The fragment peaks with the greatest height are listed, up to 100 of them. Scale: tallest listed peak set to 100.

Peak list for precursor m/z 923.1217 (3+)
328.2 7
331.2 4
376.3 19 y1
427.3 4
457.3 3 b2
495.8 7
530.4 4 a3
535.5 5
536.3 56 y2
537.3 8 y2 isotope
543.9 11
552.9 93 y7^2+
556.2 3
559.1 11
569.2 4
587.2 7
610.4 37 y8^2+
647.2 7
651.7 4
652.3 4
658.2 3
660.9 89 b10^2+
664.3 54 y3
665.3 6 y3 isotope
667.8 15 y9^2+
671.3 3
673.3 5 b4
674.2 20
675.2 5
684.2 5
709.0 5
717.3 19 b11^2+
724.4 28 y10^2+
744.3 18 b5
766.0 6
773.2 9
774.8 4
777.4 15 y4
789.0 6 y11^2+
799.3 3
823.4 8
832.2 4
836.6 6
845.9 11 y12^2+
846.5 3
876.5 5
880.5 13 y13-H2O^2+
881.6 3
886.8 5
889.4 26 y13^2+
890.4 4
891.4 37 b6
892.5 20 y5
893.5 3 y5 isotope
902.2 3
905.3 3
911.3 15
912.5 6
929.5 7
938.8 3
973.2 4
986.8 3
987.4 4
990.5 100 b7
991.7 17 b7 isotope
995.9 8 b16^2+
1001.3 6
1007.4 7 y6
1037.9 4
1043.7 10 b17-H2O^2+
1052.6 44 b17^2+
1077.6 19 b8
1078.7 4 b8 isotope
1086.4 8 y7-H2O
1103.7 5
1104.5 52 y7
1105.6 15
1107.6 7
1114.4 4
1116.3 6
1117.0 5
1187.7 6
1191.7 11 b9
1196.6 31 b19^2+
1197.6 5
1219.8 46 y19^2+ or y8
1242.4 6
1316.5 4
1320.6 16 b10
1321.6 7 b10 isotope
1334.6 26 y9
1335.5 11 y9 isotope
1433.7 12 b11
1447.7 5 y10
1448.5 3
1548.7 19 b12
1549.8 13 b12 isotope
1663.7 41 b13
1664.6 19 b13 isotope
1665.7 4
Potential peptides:
* [TMT6plex]-VQTDAFVSNELDDPDDLQC[Carbamidomethyl]K[TMT6plex] [99%]
Monoisotopic mass: 2766.3424 Da | Mass error: +0.3 ppm | Bond coverage: 17 of 19 | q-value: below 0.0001 | Protein match: Translation initiation factor eIF2B subunit delta (Eif2b4, Q61749) | Organism: Mus musculus | Observed mass: 2766.343 Da

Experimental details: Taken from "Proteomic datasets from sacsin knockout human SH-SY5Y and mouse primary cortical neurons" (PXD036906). Material from Mus musculus was analysed. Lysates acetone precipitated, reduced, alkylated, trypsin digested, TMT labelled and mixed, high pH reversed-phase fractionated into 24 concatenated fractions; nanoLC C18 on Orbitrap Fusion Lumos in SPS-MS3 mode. Cleaved with trypsin. Fragmentation | CID. Low-resolution MS/MS; allow 0.5 m/z on fragment masses.